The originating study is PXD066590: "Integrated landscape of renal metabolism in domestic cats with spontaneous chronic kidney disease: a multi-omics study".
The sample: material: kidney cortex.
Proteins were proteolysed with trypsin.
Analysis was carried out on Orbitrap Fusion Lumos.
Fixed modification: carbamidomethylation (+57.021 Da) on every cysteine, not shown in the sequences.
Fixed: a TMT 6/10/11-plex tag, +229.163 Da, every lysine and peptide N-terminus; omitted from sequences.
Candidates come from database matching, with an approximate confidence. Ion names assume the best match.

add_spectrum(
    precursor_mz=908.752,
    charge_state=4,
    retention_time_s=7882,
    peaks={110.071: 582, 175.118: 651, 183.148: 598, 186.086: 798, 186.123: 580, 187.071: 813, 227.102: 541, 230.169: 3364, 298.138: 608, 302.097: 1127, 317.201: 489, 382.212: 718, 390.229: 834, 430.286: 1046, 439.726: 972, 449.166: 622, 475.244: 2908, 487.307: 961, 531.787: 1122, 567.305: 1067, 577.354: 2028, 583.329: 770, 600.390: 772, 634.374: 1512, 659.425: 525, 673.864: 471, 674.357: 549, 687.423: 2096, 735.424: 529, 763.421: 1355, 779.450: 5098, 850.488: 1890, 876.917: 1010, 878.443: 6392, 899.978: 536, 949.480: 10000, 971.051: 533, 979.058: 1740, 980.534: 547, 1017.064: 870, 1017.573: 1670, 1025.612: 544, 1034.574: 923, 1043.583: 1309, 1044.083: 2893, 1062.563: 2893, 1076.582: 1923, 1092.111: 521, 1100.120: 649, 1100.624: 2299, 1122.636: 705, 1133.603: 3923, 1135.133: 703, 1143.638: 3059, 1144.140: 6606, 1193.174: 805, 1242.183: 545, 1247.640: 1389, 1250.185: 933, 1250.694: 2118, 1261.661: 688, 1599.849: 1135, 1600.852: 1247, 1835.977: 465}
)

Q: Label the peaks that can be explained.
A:
ion	m/z
y1 +R	175.118
y5	583.329
y7 +PV	779.450
y7^2	390.229
y8 +A	850.488
y10 +PE	1076.582
y11^2 +G	567.305
y12 +Q	1261.661
y15 +PIQ	1599.849
y16^2 +K	979.058
y17^2 +E	1043.583
y18^2 +I	1100.120
y19^2 +S	1143.638
y20^2 +V	1193.174
b1 +S	317.201
b2 +I	430.286
b3 +F	577.354
b4 +G	634.374
b5 +E	763.421
b6 +D	878.443
b7 +A	949.480
b8 +L	1062.563
b9 +A	1133.603
b10 +N	1247.640
b15^2	1017.064
b19^2	1250.185
y17-H2O^2	1034.574
y19-NH3^2	1135.133
a5	735.424
int. AN	186.086
int. GE	187.071
int. PE	227.102
int. PEA	298.138
int. GED	302.097
int. FGED	449.166
int. EK	487.307
int. IEK	600.390
int. SIEK	687.423
imm(H)	110.071
intact tag	230.169
b15^2 M+1	1017.573
y17^2 M+1	1044.083
y19^2 M+1	1144.140
b19^2 M+1	1250.694
y15 M+1	1600.852

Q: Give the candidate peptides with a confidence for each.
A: SIFGEDALANVSIEKPIQQGPEAPVTGHIR
Posterior probability: 0.99

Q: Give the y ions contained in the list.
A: y1, y5, y7, y8, y10, y11, y12, y15, y16, y17, y18, y19 and y20.